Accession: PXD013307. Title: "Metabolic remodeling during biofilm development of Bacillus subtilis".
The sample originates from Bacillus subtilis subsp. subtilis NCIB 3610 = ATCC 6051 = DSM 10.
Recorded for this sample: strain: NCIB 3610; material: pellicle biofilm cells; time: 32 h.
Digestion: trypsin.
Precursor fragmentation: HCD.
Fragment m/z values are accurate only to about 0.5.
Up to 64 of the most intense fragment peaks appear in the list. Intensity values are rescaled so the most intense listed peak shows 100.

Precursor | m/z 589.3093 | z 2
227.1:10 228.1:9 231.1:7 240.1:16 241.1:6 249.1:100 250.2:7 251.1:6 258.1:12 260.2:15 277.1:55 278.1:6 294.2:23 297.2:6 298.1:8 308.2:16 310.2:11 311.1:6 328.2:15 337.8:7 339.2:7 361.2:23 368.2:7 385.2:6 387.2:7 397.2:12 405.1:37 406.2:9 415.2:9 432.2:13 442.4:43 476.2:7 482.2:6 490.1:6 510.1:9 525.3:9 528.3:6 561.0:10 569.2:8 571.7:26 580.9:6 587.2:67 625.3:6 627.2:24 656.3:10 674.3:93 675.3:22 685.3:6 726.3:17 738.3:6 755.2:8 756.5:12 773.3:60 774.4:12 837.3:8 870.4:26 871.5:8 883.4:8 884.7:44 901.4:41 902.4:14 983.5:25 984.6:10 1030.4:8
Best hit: FEQVSPETLK, 0.99
Modifications: none | Molecular formula: C53H84N12O18 | Monoisotopic mass: 1176.6027 Da | Precursor error: +1.2 ppm | Explained intensity: 54% | Bonds covered: 8 of 9 | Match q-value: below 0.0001 | Observed mass: 1176.604 Da
Identified fragments: 260.2: y2 +LK, 361.2: y3 +T, 490.1: y4 +E, 587.2: y5 +P, 294.2: y5²⁺, 674.3: y6 +S, 337.8: y6²⁺, 773.3: y7 +V, 901.4: y8 +Q, 1030.4: y9 +E, 277.1: b2 +FE, 405.1: b3 +Q, 569.2: y5-H2O, 656.3: y6-H2O, 883.4: y8-H2O, 249.1: a2, 476.2: a4, 406.2: b3 13C, 675.3: y6 13C, 774.4: y7 13C, 902.4: y8 13C